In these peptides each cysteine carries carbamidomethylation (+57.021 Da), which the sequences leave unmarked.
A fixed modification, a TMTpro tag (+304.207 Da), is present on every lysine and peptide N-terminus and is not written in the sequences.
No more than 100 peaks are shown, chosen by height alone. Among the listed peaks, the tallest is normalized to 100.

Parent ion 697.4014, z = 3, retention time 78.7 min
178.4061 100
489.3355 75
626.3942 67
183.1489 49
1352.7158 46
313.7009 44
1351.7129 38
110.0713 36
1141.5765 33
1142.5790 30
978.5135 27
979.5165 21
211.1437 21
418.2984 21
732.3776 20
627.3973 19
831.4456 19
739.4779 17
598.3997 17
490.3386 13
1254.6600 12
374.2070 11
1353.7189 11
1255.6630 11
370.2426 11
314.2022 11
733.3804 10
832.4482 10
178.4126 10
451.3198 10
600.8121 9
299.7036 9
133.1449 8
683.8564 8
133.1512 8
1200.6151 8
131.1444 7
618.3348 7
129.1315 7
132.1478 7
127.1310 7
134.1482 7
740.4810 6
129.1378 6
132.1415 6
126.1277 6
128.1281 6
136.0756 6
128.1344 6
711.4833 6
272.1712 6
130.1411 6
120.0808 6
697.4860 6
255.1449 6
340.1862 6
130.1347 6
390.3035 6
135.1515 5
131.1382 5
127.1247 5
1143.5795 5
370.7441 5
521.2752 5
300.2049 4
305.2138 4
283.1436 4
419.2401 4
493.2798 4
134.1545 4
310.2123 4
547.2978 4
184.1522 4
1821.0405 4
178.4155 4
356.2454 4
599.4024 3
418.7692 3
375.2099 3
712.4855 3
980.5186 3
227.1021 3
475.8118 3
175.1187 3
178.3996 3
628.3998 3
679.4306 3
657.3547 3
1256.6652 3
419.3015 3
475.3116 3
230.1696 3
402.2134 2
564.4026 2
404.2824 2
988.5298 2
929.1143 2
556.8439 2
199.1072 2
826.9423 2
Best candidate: IAHIPLYFVNAQFPR
Match probability: 0.99
Explained intensity: 81%; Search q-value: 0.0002; From protein: Aladin (AAAS, Q9NRG9); Residues the ladder does not order: none
Ion assignments: y1 at 175.1187, y2 at 272.1712, y3 at 419.2401, y4 at 547.2978, y5 at 618.3348, y6 at 732.3776, y7 at 831.4456, y8 at 978.5135, y9 at 1141.5765, y10 at 1254.6600, y11 at 1351.7129, b1 at 418.2984, b2 at 489.3355, b3 at 626.3942, b3++ at 313.7009, b4 at 739.4779, b4++ at 370.2426, b5++ at 418.7692, b6++ at 475.3116, b7++ at 556.8439, y2-NH3 at 255.1449, y3-NH3 at 402.2134, a1 at 390.3035, a3 at 598.3997, a4 at 711.4833, internal IP-CO at 183.1489, internal IP at 211.1437, internal PLY at 374.2070, internal PLYF at 521.2752, imm. H at 110.0713, imm. F at 120.0808, imm. Y at 136.0756, intact tag at 305.2138, tag reporter at 126.1277, tag reporter at 127.1247, tag reporter at 127.1310, tag reporter at 128.1281, tag reporter at 128.1344, tag reporter at 129.1315, tag reporter at 129.1378, tag reporter at 130.1347, tag reporter at 130.1411, tag reporter at 131.1382, tag reporter at 131.1444, tag reporter at 132.1415, tag reporter at 132.1478, tag reporter at 133.1449, tag reporter at 133.1512, tag reporter at 134.1482, tag reporter at 134.1545, tag reporter at 135.1515, internal IP-CO M+1 at 184.1522, b3++ M+1 at 314.2022, b4++ M+1 at 370.7441, internal PLY M+1 at 375.2099, b1 M+1 at 419.3015, b6++ M+1 at 475.8118, b2 M+1 at 490.3386, a3 M+1 at 599.4024, b3 M+1 at 627.3973, b3 M+2 at 628.3998, a4 M+1 at 712.4855, y6 M+1 at 733.3804, b4 M+1 at 740.4810, y7 M+1 at 832.4482, y8 M+1 at 979.5165, y8 M+2 at 980.5186, y9 M+1 at 1142.5790, y9 M+2 at 1143.5795, y10 M+1 at 1255.6630, y10 M+2 at 1256.6652, y11 M+1 at 1352.7158, y11 M+2 at 1353.7189

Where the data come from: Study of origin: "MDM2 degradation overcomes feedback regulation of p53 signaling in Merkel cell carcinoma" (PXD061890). Source organism: Homo sapiens. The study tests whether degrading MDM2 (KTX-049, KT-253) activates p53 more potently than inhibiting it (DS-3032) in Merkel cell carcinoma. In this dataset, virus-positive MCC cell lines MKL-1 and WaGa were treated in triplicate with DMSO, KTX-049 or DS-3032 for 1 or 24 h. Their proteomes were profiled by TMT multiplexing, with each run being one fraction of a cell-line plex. Proteins were cut into peptides with trypsin. The mass spectrometer used was Orbitrap Fusion Lumos, with HCD as the fragmentation method.